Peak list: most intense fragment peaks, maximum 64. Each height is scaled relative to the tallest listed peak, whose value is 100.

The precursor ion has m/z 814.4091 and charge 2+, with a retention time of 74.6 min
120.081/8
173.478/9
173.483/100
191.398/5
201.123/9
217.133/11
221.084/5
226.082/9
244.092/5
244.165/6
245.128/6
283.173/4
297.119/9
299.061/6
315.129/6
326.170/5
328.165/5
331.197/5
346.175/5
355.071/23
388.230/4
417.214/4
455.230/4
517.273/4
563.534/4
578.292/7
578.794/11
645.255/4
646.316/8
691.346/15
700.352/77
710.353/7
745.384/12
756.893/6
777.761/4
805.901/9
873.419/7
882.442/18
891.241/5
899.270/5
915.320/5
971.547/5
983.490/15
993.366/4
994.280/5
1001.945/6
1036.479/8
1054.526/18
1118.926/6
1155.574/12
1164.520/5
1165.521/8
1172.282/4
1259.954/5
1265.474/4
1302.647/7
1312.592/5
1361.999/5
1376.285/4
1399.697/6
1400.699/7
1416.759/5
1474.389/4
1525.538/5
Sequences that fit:
  DLPFTATHVEENVR [0.99]
Chemical formula: C71H110N20O24 | Precursor mass error: +2.1 ppm | Explained intensity: 43% | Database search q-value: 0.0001 | Protein match: Phosphoglycerate mutase (CHLRE_06g293150v5, A0A2K3DQE1) | Order not fixed by the main ion series: N12-R14
Fragment matches: [(388.230, "y3"), (517.273, "y4"), (646.316, "y5"), (745.384, "y6"), (882.442, "y7"), (983.490, "y8"), (1054.526, "y9"), (1155.574, "y10"), (578.292, "y10++"), (1302.647, "y11"), (1399.697, "y12"), (700.352, "y12++"), (756.893, "y13++"), (326.170, "b3"), (691.346, "y12-H2O++"), (455.230, "b4-H2O"), (201.123, "a2"), (805.901, "parent-NH3++"), (328.165, "int PFT-H2O"), (346.175, "int PFT"), (417.214, "int PFTA"), (120.081, "Imm-F"), (1400.699, "y12 M+1")]

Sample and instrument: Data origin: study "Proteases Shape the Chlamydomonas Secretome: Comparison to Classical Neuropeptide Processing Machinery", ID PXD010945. The specimen is from Chlamydomonas reinhardtii. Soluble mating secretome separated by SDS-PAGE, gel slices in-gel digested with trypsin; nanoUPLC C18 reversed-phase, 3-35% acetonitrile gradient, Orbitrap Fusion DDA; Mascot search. Recorded for this sample: material: soluble secretome of mating gametes; extract: SDS-PAGE gel slice, tryptic digest. The proteins had been digested by trypsin. The instrument in this experiment was Orbitrap Fusion; ions were fragmented by HCD.